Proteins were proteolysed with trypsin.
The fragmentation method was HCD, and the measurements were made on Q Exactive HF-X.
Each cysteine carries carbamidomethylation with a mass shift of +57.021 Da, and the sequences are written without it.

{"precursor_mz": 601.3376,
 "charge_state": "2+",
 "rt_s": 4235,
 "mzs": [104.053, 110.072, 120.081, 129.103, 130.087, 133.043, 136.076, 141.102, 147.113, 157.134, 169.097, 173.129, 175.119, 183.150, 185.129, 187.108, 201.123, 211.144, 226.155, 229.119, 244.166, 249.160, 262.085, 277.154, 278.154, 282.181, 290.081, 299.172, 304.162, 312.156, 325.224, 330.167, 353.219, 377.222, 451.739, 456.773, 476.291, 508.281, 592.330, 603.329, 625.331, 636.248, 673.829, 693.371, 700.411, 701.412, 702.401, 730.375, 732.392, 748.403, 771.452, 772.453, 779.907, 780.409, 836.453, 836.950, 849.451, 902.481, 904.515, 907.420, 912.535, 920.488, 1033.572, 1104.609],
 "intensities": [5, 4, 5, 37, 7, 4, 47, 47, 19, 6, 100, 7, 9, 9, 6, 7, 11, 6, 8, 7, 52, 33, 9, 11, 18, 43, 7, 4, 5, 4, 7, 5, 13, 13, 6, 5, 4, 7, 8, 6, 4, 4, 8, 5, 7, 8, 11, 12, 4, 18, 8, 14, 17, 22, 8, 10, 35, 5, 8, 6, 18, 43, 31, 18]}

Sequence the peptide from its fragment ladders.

Precursor m/z 601.3376 at 2+ works out to 1200.661 Da neutral mass.

Beginning at water plus a proton (19.018), read the y ions from the C-terminus:
y1 147.113: +128.095 = K
y2 278.154: +131.041 = M
y3 377.222: +99.068 = V
y4 476.291: +99.069 = V
y? 748.403: +272.112 = a stretch that the mass alone does not identify
y? 849.451: +101.048 = T
y? 920.488: +71.037 = A
y? 1033.572: +113.084 = L/I
y? 1104.609: +71.037 = A
Gap between the last y ion and the whole peptide (MH+): 97.06 = P

Reading from the N-terminal end, the b series starts at a proton (1.007):
b2 169.097: +168.090 = a gap that fits A + P (order open)
b3 282.181: +113.084 = L/I
b4 353.219: +71.038 = A
b? 625.331: +272.112 = a stretch that the mass alone does not identify

From b 625.331, y 748.403 and the neutral mass: 171.06 = a gap that fits G + N (order open)
From b 625.331, y 476.291 and the neutral mass: 101.05 = T

Partial sequence: PALAT[171.06 Da]TVVMK. L stands for leucine or isoleucine, which have the same mass.

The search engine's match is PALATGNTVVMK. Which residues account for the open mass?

171.06: GN, 171.064 by calculation
Calculated mass 1200.654 Da; observed 1200.661 Da.

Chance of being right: 0.99
Peak assignments: 147.113 = y1+ +K | 278.154 = y2+ +M | 377.222 = y3+ +V | 476.291 = y4+ +V | 748.403 = y7+ +GNT | 849.451 = y8+ +T | 920.488 = y9+ +A | 1033.572 = y10+ +L | 1104.609 = y11+ +A | 169.097 = b2+ +PA | 282.181 = b3+ +L | 353.219 = b4+ +A | 625.331 = b7+ +TGN | 129.103 = y1-H2O+ | 130.087 = y1-NH3+ | 902.481 = y9-H2O+ | 451.739 = y9-H2O++ | 508.281 = y10-H2O++ | 141.102 = a2+ | 325.224 = a4+ | 592.330 = parent-H2O++ | 157.134 = internal-AL-CO | 173.129 = internal-TV-CO | 185.129 = internal-AL | 201.123 = internal-TV | 104.053 = imm(M)